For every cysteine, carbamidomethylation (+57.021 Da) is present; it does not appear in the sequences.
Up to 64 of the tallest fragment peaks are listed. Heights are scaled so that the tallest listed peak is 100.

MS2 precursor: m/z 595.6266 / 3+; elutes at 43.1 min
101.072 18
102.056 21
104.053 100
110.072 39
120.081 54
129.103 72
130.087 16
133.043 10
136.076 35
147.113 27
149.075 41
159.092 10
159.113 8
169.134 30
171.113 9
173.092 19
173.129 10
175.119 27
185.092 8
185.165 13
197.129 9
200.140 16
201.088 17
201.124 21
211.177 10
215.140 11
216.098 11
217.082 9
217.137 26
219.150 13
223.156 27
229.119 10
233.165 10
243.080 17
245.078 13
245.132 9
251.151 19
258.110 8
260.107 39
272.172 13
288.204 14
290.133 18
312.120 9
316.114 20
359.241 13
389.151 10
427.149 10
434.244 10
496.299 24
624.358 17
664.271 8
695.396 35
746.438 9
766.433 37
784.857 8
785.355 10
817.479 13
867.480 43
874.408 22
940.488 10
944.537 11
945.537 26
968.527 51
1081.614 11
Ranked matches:
#1 MQEAEDLTTAAQHALR (0.99)
PTMs: none; Formula: C73H121N23O27S; Error: +3.2 ppm; Cleavages seen: 12 of 15; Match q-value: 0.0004; Neutral mass: 1783.858 Da
Ions assigned: {"101.072": "imm. Q", "102.056": "imm. E", "104.053": "imm. M", "110.072": "imm. H", "175.119": "y1", "243.080": "b2-NH3", "260.107": "b2", "288.204": "y2", "316.114": "int. AED", "359.241": "y3", "389.151": "b3", "434.244": "y8++", "496.299": "y4", "624.358": "y5", "695.396": "y6", "766.433": "y7", "867.480": "y8", "968.527": "y9", "1081.614": "y10"}

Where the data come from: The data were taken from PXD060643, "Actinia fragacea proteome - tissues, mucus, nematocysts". Sample origin: Actinia fragacea. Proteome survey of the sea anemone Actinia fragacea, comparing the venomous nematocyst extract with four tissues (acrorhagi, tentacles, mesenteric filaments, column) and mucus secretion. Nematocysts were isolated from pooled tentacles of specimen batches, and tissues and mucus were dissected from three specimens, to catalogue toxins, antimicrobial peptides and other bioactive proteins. The protease here was trypsin. The spectra come from Q Exactive HF, and fragmentation was by HCD.